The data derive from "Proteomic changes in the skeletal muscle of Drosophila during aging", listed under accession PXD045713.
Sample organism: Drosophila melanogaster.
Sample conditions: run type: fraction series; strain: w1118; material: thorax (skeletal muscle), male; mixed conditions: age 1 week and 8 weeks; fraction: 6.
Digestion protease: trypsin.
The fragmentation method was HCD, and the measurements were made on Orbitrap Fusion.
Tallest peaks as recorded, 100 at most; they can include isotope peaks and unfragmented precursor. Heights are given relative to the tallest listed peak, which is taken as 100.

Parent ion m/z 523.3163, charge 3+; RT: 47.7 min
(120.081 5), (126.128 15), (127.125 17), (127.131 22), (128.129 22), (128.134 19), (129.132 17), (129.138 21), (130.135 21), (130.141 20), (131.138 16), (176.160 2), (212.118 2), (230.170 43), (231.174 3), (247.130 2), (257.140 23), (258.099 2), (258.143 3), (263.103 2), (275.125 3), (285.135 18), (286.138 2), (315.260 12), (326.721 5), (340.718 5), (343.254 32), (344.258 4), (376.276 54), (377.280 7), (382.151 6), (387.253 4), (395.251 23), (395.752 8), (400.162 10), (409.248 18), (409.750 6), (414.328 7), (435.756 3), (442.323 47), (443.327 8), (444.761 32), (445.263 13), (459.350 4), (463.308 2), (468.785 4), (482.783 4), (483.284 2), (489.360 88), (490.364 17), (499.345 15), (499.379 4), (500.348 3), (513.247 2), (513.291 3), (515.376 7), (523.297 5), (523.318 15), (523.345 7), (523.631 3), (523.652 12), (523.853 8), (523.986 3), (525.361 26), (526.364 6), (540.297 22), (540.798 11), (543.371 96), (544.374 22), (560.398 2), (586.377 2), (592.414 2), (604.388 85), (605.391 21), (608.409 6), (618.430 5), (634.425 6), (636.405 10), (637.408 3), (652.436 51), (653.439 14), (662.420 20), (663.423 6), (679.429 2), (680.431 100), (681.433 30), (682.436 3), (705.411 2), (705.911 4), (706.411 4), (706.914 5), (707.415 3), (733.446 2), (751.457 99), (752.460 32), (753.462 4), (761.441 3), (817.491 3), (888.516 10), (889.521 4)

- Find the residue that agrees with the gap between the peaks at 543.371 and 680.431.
  Here the gap is 137.060, a match for histidine (H) with its residue mass of 137.059.

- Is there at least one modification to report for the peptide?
  Yes, list a TMT 6/10/11-plex tag on the N-terminus and a TMT 6/10/11-plex tag on K9.

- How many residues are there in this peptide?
  It contains 9 residues.

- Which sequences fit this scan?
  (tmt)-LVTHHFDIK(tmt) (very strong)

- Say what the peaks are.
  376.28  y1
489.36  y2
604.39  y3
751.46  y4
888.52  y5
444.76  y5++
513.29  y6++
343.25  b1
442.32  b2
543.37  b3
680.43  b4
340.72  b4++
817.49  b5
409.25  b5++
482.78  b6++
540.30  b7++
586.38  y3-H2O
733.45  y4-H2O
435.76  y5-H2O++
525.36  b3-H2O
662.42  b4-H2O
315.26  a1
414.33  a2
515.38  a3
652.44  a4
523.32  precursor+++
247.13  int HH-CO
257.14  int HF-CO
263.10  int FD
275.13  int HH
285.14  int HF
400.16  int HFD
513.25  int HFDI
120.08  imm. F
230.17  cleaved tag
126.13  reporter ion
127.13  reporter ion
127.13  reporter ion
128.13  reporter ion
128.13  reporter ion
129.13  reporter ion
129.14  reporter ion
130.14  reporter ion
130.14  reporter ion
131.14  reporter ion
231.17  cleaved tag isotope
258.14  int HF-CO isotope
286.14  int HF isotope
344.26  b1 isotope
377.28  y1 isotope
409.75  b5++ isotope
443.33  b2 isotope
445.26  y5++ isotope
483.28  b6++ isotope
490.36  y2 isotope
523.65  precursor+++ isotope
523.99  precursor+++ 2nd isotope
526.36  b3-H2O isotope
540.80  b7++ isotope
544.37  b3 isotope
605.39  y3 isotope
653.44  a4 isotope
663.42  b4-H2O isotope
681.43  b4 isotope
682.44  b4 2nd isotope
752.46  y4 isotope
753.46  y4 2nd isotope
889.52  y5 isotope

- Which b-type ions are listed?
  b1, b2, b3, b4, b5, b6 and b7.

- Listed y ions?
  y1, y2, y3, y4, y5 and y6.

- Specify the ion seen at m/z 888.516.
  Assignment for m/z 888.516: y5, i.e. the last 5 residues (HFDIK), charge 1+.

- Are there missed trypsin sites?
  No site was missed.